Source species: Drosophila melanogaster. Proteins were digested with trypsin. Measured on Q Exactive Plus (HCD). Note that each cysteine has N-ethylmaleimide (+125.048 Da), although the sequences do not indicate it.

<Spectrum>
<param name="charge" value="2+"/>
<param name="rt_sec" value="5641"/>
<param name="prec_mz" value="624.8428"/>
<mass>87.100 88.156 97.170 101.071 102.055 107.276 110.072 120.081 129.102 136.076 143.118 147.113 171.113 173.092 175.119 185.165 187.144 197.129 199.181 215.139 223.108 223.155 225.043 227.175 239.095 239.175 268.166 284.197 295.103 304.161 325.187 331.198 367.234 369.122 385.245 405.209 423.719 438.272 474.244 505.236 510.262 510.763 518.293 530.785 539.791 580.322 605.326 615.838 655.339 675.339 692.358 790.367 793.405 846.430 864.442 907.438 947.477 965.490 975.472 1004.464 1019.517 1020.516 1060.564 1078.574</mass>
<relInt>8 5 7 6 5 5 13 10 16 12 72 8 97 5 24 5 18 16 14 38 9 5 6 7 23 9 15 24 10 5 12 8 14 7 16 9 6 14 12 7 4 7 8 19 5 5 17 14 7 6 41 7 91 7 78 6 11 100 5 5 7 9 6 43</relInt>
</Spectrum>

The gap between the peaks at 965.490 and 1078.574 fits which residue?
It works out to 113.084, which fits leucine or isoleucine (L/I) (residue mass 113.084).

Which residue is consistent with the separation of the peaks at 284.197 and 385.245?
Taking the difference yields 101.048, in agreement with threonine (T), residue mass 101.048.

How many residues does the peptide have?
Length: 12 residues.

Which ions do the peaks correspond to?
102.06 imm. E, 143.12 a2, 171.11 b2, 173.09 internal TA, 175.12 y1, 187.14 internal LT-CO, 197.13 internal LT-H2O, 215.14 internal LT, 284.20 b3, 304.16 y2, 367.23 b4-H2O, 385.25 b4, 405.21 y3, 423.72 y8-H2O 2+, 438.27 b5-H2O, 474.24 y9-H2O 2+, 518.29 y4, 530.79 y10-H2O 2+, 539.79 y10 2+, 580.32 y11-H2O 2+, 605.33 y5, 615.84 parent-H2O 2+, 692.36 y6, 793.41 y7, 846.43 y8-H2O, 864.44 y8, 947.48 y9-H2O, 965.49 y9, 1060.56 y10-H2O, 1078.57 y10

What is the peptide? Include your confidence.
AVLTATSSLTER
Reliability: 0.99

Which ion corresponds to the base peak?
Peak at m/z 965.490, assigned y9: the last 9 residues (TATSSLTER), charge 1+.